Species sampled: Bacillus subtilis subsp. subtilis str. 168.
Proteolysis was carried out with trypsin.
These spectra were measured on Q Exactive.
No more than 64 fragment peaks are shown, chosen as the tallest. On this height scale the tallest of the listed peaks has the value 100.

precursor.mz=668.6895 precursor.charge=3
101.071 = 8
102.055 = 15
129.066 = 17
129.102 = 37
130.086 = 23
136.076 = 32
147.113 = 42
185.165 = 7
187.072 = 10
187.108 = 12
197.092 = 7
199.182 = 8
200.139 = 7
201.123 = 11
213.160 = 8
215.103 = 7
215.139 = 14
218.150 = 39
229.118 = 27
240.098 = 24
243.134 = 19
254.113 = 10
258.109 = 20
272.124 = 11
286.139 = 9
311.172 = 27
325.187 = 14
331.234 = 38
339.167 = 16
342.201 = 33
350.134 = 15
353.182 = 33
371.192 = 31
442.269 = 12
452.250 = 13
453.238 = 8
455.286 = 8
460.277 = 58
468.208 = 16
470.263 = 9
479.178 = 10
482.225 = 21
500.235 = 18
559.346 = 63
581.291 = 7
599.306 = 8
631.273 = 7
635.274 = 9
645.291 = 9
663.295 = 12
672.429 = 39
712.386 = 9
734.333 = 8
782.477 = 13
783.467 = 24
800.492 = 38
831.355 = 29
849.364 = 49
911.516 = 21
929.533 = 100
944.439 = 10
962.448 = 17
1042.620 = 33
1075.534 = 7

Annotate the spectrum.
Q immonium: 101.071
a1: 102.055
internal AG: 129.066
y1-H2O: 129.102
y1-NH3: 130.086
Y immonium: 136.076
y1: 147.113
internal LV-CO: 185.165
y2-H2O: 200.139
y2-NH3: 201.123
internal LV: 213.160
internal EL-CO: 215.139
y2: 218.150
internal VE: 229.118
b3-H2O: 240.098
internal EL: 243.134
b3: 258.109
internal GVE: 286.139
y3: 331.234
b4-H2O: 339.167
internal LVE: 342.201
internal IEQ-H2O: 353.182
internal IEQ: 371.192
y4-H2O: 442.269
internal LVEL: 455.286
y4: 460.277
b5-H2O: 468.208
internal EQLV: 470.263
y5: 559.346
b6-H2O: 631.273
y6: 672.429
y7-H2O: 782.477
y7-NH3: 783.467
y7: 800.492
b8-H2O: 831.355
b8: 849.364
y8-H2O: 911.516
y8: 929.533
b9-H2O: 944.439
b9: 962.448
y9: 1042.620
b10: 1075.534

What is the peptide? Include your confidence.
EAGVEYAELIEQLVELAK (99%)

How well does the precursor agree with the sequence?
Using the theoretical m/z of 668.6894, one obtains an error of +0.2 ppm.